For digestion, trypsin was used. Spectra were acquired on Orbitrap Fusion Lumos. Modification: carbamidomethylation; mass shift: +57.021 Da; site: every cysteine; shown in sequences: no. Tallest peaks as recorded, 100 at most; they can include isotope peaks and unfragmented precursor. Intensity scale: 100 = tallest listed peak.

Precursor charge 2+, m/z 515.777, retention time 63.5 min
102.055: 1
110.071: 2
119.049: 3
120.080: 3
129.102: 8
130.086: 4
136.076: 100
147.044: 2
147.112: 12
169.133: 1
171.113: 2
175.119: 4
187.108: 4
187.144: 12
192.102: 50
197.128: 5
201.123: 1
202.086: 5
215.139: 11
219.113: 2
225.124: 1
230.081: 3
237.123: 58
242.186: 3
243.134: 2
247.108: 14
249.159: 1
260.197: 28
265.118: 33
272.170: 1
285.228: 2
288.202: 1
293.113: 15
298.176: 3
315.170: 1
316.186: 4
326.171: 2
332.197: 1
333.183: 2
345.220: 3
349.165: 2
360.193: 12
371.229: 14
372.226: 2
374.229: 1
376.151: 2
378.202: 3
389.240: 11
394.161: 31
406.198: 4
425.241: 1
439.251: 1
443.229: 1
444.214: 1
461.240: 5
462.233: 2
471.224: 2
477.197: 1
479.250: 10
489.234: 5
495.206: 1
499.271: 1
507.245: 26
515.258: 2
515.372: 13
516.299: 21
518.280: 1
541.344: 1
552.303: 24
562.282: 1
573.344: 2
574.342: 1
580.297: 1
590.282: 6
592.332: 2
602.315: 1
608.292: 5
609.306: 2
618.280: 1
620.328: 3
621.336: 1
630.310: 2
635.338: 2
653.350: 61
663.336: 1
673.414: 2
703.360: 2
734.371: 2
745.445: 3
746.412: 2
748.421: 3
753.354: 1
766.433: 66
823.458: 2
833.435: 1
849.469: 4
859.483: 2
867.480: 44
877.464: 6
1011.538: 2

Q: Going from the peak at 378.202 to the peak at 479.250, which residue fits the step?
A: With a residue mass of 101.048, threonine (T) matches the gap of 101.048.

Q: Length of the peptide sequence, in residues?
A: 8 residues in total.

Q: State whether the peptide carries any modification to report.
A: No modification to report.

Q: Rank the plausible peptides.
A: YTITYEIK
Probability: 99%
Not ruled out: nothing close

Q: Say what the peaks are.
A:
- 147.112: y1
- 260.197: y2
- 389.240: y3
- 552.303: y4
- 653.350: y5
- 766.433: y6
- 867.480: y7
- 265.118: b2
- 378.202: b3
- 479.250: b4
- 129.102: y1-H2O
- 130.086: y1-NH3
- 242.186: y2-H2O
- 371.229: y3-H2O
- 635.338: y5-H2O
- 748.421: y6-H2O
- 849.469: y7-H2O
- 425.241: y7-H2O(2+)
- 247.108: b2-H2O
- 360.193: b3-H2O
- 461.240: b4-H2O
- 237.123: a2
- 187.144: int TI-CO
- 197.128: int TI-H2O
- 215.139: int TI
- 225.124: int EI-H2O
- 243.134: int EI
- 293.113: int YE
- 298.176: int TIT-H2O
- 316.186: int TIT
- 376.151: int TYE-H2O
- 394.161: int TYE
- 406.198: int YEI
- 507.245: int ITYE
- 102.055: immonium E
- 136.076: immonium Y